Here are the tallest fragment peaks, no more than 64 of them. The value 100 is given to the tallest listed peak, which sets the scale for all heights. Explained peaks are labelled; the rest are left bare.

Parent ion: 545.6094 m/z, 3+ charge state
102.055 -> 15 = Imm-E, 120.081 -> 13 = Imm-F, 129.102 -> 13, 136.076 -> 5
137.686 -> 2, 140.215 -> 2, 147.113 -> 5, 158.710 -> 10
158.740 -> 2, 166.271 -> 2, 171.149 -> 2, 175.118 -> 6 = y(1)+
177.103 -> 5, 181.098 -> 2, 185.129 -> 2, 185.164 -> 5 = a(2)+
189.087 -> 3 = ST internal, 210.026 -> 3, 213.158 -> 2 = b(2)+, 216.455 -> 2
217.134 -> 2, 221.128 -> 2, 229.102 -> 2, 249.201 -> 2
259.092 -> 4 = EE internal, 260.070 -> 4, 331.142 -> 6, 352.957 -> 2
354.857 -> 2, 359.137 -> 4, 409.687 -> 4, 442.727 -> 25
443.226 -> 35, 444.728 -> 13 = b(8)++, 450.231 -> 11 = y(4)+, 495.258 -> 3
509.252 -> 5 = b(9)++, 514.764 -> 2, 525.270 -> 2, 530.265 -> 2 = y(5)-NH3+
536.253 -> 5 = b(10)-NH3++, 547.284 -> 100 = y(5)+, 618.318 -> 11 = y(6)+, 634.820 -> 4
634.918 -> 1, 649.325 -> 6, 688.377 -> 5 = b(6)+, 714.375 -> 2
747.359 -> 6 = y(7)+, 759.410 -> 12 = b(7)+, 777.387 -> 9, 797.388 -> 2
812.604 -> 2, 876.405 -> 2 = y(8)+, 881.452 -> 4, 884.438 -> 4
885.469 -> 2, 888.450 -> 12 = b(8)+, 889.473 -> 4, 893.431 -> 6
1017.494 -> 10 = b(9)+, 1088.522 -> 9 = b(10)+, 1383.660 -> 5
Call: VLRDGFAEEAPSTSR (confidence 0.99)
PTMs: none; Calculated monoisotopic mass: 1633.8060 Da; Explained intensity: 55%; Source protein: Non-structural maintenance of chromosomes element 3 homolog (NSMCE3, Q96MG7); Organism: Homo sapiens; Measured neutral mass: 1633.806 Da; Order not fixed by the main ion series: V1-L2, R3-F6, S12-S14

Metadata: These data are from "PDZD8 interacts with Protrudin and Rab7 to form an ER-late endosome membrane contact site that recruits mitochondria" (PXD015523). Organism(s): Homo sapiens. Sample details: strain: HCT116; material: cells; treatment: DSP crosslinking; extract: immunoprecipitation, on-bead tryptic digest. Digestion was done with trypsin. Recorded on Q Exactive Plus. Multiply charged fragments may be listed at their singly charged m/z, since the data were charge-deconvoluted.